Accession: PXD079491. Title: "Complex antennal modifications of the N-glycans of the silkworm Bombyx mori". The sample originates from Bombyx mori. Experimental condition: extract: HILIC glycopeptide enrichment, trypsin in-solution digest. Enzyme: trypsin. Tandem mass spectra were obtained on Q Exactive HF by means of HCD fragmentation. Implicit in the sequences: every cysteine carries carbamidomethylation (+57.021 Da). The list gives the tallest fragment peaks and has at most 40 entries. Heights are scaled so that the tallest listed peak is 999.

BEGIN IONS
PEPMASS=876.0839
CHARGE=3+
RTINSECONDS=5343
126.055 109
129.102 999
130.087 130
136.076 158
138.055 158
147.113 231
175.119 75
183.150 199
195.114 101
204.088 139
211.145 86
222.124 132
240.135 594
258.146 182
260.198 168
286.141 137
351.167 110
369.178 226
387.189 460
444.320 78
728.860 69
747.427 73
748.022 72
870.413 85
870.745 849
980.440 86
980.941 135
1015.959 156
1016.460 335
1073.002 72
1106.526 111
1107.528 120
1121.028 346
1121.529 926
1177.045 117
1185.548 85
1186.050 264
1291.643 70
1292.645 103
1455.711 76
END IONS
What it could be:
* EKEPIACTQDYGKDEDSSEALLK [0.90]
Molecular formula: C110H176N28O44S
Error: +7.0 ppm
Matched intensity: 44%
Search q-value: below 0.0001
Precursor neutral mass: 2625.230 Da
Peak labels:
* 129.102 = y1-H2O
* 130.087 = y1-NH3
* 136.076 = Imm-Y
* 147.113 = y1
* 240.135 = b2-H2O
* 258.146 = b2
* 260.198 = y2
* 369.178 = b3-H2O
* 387.189 = b3
* 444.320 = y4
* 747.427 = y7
* 870.413 = prec-NH3+++
* 1106.526 = y10
* 1107.528 = y10 isotope
* 1291.643 = y12
* 1292.645 = y12 isotope